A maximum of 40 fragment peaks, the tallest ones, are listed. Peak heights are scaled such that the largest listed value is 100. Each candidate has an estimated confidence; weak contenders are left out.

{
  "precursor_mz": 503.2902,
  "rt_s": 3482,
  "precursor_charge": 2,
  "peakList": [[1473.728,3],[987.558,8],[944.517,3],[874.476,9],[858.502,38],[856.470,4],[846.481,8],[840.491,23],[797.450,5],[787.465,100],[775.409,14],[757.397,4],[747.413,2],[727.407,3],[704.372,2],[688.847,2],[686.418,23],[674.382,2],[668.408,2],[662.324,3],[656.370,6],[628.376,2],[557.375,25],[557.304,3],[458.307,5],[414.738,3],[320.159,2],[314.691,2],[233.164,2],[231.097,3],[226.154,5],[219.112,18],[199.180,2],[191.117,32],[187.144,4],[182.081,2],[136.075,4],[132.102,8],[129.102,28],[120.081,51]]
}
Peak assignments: 120.081 immonium F | 132.102 y1 | 191.117 a2 | 219.112 b2 | 231.097 int TE | 320.159 b3 | 458.307 y4 | 557.375 y5 | 668.408 y6-18 | 686.418 y6 | 704.372 b6 | 747.413 a7 | 757.397 b7-18 | 775.409 b7 | 787.465 y7 | 840.491 y8-18 | 846.481 a8 | 856.470 b8-18 | 858.502 y8 | 874.476 b8
First choice: FATEVRAVI
Match probability: 99%
PTMs: none; Molecular formula: C46H76N12O13; Backbone bonds with an ion: 8 of 8; Order taken from the database: none

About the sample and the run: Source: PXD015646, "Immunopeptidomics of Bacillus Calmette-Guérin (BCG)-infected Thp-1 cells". Sample details: organism: Homo sapiens infected with Mycobacterium bovis BCG; strain: THP-1; material: macrophage-like cells (PMA-differentiated); treatment: infection with BCG-GFP; extract: HLA class I-bound peptides (W6/32 immunoprecipitation); fraction: pooled odd HPLC fractions. The spectra come from peptides that were not subjected to protease digestion. The experiment used Orbitrap Fusion Lumos as its mass spectrometer.